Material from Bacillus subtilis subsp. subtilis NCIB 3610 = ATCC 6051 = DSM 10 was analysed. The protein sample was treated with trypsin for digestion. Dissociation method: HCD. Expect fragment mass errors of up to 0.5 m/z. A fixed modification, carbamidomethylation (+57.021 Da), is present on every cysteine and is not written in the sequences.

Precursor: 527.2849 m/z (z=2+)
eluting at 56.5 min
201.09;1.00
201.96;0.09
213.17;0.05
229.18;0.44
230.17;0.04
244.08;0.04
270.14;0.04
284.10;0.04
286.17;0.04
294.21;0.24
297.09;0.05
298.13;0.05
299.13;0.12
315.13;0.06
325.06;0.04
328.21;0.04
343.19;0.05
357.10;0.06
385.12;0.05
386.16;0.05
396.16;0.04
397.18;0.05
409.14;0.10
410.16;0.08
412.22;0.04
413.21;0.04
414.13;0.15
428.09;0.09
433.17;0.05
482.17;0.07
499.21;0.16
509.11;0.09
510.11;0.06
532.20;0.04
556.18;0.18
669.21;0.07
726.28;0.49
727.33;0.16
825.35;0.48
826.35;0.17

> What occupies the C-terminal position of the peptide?
Lysine [K].

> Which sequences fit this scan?
DIVGIFDFK (confidence 99%)

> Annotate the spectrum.
201.09: a2, 726.28: y6, 825.35: y7, 229.18: b2, 294.21: y2, 556.18: y4, 826.35: y7 isotope, 727.33: y6 isotope, 409.14: y3, 669.21: y5, 357.10: a4, 385.12: b4, 328.21: b3, 413.21: y7^2+

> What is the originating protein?
Extracellular matrix regulatory protein B (remB, P37525), residues 15 to 23.

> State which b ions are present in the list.
b2, b3 and b4.

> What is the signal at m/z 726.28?
For m/z 726.28, the assignment is y6: the last 6 residues (GIFDFK), charge 1+.